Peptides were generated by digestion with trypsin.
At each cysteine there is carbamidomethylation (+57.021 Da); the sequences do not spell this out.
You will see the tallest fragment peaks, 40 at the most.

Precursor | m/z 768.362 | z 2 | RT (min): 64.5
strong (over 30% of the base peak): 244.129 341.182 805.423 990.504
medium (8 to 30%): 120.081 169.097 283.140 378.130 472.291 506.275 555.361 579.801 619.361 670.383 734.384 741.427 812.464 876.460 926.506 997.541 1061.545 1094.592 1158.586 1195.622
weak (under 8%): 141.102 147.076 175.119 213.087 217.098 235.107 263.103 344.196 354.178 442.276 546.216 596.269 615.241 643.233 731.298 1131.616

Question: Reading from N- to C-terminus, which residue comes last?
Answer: R (arginine).

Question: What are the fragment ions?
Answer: 120.081 imm. F, 141.102 int PA-CO, 169.097 int PA, 175.119 y1+, 213.087 int DP, 235.107 a2+, 263.103 b2+, 283.140 int PAN, 354.178 int PANA, 378.130 b3+, 442.276 y4-CH4SO+, 506.275 y4+, 546.216 b5+, 555.361 y5-CH4SO+, 579.801 y11++, 619.361 y5+, 643.233 b6-NH3+, 731.298 b7+, 734.384 y6+, 741.427 y7-CH4SO+, 805.423 y7+, 812.464 y8-CH4SO+, 876.460 y8+, 926.506 y9-CH4SO+, 990.504 y9+, 997.541 y10-CH4SO+, 1061.545 y10+, 1094.592 y11-CH4SO+, 1158.586 y11+

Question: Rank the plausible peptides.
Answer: FDDPANAADLAM(ox)IR
How sure: confident, 99%

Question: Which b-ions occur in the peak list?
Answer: b2, b3, b5 and b7.

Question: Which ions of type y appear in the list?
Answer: y1, y4, y5, y6, y7, y8, y9, y10 and y11.

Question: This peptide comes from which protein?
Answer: UBX domain-containing protein 1 (SMACR_03176, A0A8S8ZYP6), residues 249 to 262.